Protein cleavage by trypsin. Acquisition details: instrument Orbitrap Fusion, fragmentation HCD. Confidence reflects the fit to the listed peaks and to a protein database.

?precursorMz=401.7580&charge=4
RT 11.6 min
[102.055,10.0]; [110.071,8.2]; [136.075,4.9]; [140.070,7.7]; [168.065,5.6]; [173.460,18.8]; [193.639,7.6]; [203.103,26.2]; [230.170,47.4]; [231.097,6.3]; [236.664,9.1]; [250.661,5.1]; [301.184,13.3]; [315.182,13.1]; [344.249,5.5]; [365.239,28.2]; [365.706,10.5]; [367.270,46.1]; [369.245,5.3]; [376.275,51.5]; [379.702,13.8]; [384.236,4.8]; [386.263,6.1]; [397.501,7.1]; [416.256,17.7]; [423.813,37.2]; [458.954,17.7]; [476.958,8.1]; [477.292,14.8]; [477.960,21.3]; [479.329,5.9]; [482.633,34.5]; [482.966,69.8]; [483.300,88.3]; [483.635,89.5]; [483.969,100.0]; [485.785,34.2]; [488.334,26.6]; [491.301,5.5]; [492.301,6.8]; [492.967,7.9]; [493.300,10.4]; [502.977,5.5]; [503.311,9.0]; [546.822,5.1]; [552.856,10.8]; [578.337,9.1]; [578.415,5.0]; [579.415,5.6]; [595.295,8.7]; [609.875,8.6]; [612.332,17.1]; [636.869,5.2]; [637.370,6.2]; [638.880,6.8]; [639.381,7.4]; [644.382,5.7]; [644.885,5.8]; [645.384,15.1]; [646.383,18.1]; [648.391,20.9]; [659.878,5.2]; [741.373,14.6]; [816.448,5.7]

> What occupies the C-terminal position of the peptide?
Lysine (K)

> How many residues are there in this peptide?
Its length is 7 residues.

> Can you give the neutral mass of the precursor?
1603.003 Da, found by subtracting 1.00728 from the m/z and multiplying the difference by 4.

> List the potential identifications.
  (tmt)-RNEEIK(tmt)K(tmt) | confident

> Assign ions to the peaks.
376.275 = y1, 230.170 = cleaved tag, 367.270 = y2^2+, 423.813 = y3^2+, 488.334 = y4^2+, 612.332 = b3-17, 741.373 = b4-17, 379.702 = b4^2+, 315.182 = b3^2+, 552.856 = y5^2+, 102.055 = imm. E, 609.875 = y6^2+, 193.639 = b1^2+, 397.501 = parent-17^4+, 479.329 = y4-18^2+, 250.661 = b2^2+

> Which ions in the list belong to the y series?
y1, y2, y3, y4, y5 and y6.

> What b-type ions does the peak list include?
b1, b2, b3 and b4.

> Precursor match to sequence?
The error is +0.2 ppm, given a calculated m/z of 401.7579.